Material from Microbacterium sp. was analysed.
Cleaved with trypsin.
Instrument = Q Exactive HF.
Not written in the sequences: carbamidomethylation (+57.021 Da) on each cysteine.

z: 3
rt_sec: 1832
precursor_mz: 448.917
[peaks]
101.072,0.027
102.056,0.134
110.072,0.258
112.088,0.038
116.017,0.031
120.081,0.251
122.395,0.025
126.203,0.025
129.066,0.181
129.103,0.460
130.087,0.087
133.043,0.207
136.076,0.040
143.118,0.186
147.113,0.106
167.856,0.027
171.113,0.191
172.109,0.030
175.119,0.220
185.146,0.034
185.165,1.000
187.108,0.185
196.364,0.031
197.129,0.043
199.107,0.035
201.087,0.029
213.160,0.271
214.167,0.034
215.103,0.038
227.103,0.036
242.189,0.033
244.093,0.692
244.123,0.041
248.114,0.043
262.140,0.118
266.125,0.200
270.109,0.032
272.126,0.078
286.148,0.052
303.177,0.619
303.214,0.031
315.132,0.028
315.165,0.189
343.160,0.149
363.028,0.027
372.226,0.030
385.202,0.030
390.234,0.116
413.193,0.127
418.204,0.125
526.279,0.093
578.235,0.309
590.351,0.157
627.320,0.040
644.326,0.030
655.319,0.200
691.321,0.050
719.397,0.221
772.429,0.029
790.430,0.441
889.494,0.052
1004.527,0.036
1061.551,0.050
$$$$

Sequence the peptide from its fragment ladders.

The precursor, m/z 448.917 with charge state 3+, has neutral mass 1343.729 Da.

y ladder (C-terminus first), start = water + proton (19.018):
y1 147.113: +128.095 = K
y2 262.140: +115.027 = D
y3 390.234: +128.094 = K
y5 590.351: +200.117 = a gap that may be L/I + S, or T + V (this step gives no order)
y6 719.397: +129.046 = E
y7 790.430: +71.033 = A
y8 889.494: +99.064 = V
y9 1004.527: +115.033 = D
y10 1061.551: +57.024 = G
The gap from the last y ion to the whole peptide (MH+) is 283.19, which corresponds to a stretch that the mass alone does not identify

Putting the steps together: [gap 283.19]GDVAE[gap 200.117]KDK. This is not a full sequence.

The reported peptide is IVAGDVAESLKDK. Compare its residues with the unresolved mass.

IVA weighs 283.190, for the gap of 283.19.
SL weighs 200.116, for the gap of 200.117.
Whole peptide: calculated 1343.730 Da, measured 1343.729.

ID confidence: 0.99
Peak annotations:
102.056 Imm-E
129.103 y1-H2O
130.087 y1-NH3
147.113 y1
185.165 a2
187.108 y3-NH3^2+
213.160 b2
244.093 internal-AGD
262.140 y2
272.126 internal-GDV
343.160 internal-VAGD
372.226 y3-H2O
390.234 y3
590.351 y5
719.397 y6
790.430 y7
889.494 y8
1004.527 y9
1061.551 y10
Probably mixed in: GAHFIELCDQR, charge 3, m/z 449.22; its peaks: b2 129.066, y1 175.119, b3 266.125, y2 303.177, b4 413.193, y3 418.204, b5 526.279, y4 578.235, b6 655.319, y5 691.321